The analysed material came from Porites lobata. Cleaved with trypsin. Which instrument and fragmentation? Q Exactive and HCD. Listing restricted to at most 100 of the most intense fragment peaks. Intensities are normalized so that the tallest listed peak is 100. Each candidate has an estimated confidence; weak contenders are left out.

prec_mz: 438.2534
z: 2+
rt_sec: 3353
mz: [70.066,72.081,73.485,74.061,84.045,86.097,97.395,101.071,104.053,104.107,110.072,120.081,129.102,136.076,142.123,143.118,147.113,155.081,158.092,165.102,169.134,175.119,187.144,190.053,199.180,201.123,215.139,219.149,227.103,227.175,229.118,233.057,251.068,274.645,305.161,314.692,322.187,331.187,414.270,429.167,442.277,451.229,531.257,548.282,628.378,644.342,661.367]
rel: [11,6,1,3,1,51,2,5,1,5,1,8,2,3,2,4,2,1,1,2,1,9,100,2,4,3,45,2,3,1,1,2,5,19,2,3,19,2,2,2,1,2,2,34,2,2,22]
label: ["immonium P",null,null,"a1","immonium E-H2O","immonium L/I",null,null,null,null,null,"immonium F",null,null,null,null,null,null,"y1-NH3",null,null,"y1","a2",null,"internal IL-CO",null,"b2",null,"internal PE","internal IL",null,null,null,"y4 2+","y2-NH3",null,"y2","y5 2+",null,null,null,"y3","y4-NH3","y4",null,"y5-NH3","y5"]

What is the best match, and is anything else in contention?
TILPEFR - almost certain

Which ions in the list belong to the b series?
b2.